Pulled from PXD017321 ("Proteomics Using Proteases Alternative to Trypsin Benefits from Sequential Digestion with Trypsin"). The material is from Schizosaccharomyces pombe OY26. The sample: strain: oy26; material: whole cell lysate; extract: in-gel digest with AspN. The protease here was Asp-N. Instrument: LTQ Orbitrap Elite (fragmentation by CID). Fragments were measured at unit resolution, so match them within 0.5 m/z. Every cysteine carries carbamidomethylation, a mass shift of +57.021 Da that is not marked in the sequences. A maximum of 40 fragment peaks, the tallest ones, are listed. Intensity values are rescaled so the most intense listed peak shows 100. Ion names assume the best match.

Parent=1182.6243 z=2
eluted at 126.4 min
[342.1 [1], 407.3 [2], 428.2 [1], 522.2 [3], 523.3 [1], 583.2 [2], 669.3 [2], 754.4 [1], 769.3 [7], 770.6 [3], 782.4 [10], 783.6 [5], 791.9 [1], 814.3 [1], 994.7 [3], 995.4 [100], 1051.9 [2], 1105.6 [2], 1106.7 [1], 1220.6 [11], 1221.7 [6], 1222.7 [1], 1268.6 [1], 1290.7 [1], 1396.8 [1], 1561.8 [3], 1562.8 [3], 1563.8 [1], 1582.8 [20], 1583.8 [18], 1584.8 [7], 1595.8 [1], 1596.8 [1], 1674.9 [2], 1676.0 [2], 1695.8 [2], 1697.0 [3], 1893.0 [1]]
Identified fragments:
y(18)++: 995.4
y(14): 1582.8
y(14) isotope: 1583.8
b(7): 782.4
y(7): 769.3
y(15): 1695.8
b(6): 669.3
b(14) isotope: 1596.8
b(14): 1595.8
y(4): 428.2
Putative peptide: DFIPPVLPPVEIYDPEDIKPA (90%)
Modified residues: none
Molecular formula: C113H170N22O33
Theoretical neutral mass: 2363.2301 Da
Precursor mass error: +1.7 ppm
Explained intensity: 70%
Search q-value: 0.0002
Protein: Calnexin homolog (cal1, P36581)
Position in protein: 231-251
Species: Schizosaccharomyces pombe
Observed mass: 2363.234 Da